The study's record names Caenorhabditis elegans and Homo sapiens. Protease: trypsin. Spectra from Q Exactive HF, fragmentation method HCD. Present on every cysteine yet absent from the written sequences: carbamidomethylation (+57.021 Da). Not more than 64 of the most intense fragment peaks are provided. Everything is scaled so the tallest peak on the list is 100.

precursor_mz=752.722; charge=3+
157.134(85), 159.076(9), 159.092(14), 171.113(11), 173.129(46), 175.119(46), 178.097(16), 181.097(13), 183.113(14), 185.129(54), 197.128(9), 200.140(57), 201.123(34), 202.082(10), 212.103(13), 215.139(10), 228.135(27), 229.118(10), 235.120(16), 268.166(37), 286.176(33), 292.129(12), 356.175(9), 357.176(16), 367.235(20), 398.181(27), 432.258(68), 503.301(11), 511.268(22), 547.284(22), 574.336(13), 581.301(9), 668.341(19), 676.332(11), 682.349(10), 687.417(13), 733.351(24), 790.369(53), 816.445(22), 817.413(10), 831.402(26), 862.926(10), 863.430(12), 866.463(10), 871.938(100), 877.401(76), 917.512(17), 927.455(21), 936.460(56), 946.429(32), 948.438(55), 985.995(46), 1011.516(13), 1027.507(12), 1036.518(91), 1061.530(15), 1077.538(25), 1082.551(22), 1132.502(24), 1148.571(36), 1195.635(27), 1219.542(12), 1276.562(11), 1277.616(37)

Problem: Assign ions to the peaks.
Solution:
157.13,a2
159.08,internal AS
173.13,internal TV-CO
175.12,y1
183.11,internal TV-H2O
185.13,b2
197.13,internal IT-H2O
201.12,internal TV
202.08,internal SGG
215.14,internal IT
229.12,internal VE
268.17,b3-H2O
286.18,b3
367.24,b4-H2O
432.26,y4
547.28,y5
676.33,y6
682.35,internal PERGEL
733.35,y7
790.37,y8
862.93,y17-H2O 2+
863.43,y17-NH3 2+
871.94,y17 2+
877.40,y9
927.46,y18-H2O 2+
936.46,y18 2+
948.44,y10
986.00,y19 2+
1027.51,y20-H2O 2+
1036.52,y20 2+
1061.53,y11
1082.55,b10
1195.64,b11

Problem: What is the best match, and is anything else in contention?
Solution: AITVEPERGELLASGGEDGTVR
Posterior probability: 0.99
Probably co-isolated: NIEACTELASQIR, 2+, precursor 752.88. Ions: b2 228.14, b3 357.18, y6 687.42, y8 917.51, y9 1077.54, y10 1148.57, y11 1277.62